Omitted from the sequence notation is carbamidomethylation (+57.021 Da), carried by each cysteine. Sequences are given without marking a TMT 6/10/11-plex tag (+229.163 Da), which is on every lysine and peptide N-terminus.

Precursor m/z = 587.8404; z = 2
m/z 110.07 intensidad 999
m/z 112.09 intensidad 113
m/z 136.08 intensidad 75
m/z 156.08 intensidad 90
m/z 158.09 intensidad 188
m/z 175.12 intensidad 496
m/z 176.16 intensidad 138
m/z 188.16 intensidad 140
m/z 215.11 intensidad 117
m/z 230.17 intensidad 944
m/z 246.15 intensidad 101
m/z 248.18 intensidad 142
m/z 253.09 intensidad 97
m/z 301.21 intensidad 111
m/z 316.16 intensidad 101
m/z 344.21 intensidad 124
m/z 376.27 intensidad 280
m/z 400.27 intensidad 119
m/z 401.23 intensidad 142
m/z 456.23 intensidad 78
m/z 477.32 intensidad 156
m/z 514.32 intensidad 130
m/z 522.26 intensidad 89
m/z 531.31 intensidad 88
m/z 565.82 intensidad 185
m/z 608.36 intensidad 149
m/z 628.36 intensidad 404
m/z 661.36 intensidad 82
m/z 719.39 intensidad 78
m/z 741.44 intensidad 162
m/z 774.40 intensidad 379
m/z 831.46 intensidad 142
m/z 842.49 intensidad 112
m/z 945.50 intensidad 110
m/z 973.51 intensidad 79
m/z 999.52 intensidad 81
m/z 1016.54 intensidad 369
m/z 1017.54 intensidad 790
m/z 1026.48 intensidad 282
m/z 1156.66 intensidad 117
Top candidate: NGINLTTGR
Chance of being right: 0.99
Elemental formula: C46[13C]4H88N15[15N]O16; Error: -0.5 ppm; Bonds covered: 7 of 8; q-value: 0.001; Protein: CYRIA/CYRIB Rac1 binding domain-containing protein (NEMVEDRAFT_v1g242616, A7S3J0); Position in protein: 861-869; Measured neutral mass: 1173.666 Da
Identified fragments: 112.09 -> immonium R-NH3; 158.09 -> y1-NH3+; 175.12 -> y1+; 215.11 -> y2-NH3+; 230.17 -> whole tag; 316.16 -> y3-NH3+; 344.21 -> b1+; 401.23 -> b2+; 514.32 -> b3+; 628.36 -> b4+; 661.36 -> y6+; 741.44 -> b5+; 831.46 -> y8+; 842.49 -> b6+

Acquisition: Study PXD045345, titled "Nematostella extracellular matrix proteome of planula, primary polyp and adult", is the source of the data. Biological source: Nematostella vectensis. The sample: material: decellularized mesoglea (extracellular matrix). Digest: trypsin. MS/MS acquired on Q Exactive.